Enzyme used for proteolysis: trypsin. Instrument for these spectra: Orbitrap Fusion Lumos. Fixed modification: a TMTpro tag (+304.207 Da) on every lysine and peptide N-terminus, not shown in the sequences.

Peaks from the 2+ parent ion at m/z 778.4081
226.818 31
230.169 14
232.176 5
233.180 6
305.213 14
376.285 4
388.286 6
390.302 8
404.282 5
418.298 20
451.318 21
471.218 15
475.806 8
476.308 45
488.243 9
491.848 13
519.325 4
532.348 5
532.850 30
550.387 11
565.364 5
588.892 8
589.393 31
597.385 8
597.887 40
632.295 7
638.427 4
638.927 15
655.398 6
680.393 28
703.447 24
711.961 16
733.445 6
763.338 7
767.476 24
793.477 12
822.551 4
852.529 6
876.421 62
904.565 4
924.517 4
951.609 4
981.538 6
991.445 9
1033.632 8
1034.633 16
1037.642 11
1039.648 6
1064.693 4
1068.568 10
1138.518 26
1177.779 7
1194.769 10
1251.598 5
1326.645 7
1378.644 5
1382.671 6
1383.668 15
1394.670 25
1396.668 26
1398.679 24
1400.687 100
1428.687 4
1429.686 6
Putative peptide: LFDIMGSPSER
Confidence: 0.99
Modifications: only the fixed ones | Chemical formula: C62[13C]7H111N15[15N]2O21S | Precursor mass error: -1.3 ppm | Cleavages seen: 7 of 10 | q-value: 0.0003
Peak annotations: 305.213 tag ion | 390.302 a1 | 418.298 b1 | 471.218 y4-NH3 | 488.243 y4 | 565.364 b2 | 632.295 y6 | 680.393 b3 | 763.338 y7 | 793.477 b4 | 876.421 y8 | 924.517 b5 | 981.538 b6 | 991.445 y9 | 1068.568 b7 | 1138.518 y10
Probable second peptide in the scan: VKDIIVEQLGVDPDKVK (4+), giving 451.318 y1 | 550.387 y2 | 951.609 b3 | 1064.693 b4 | 1177.779 b5 | 1194.769 y5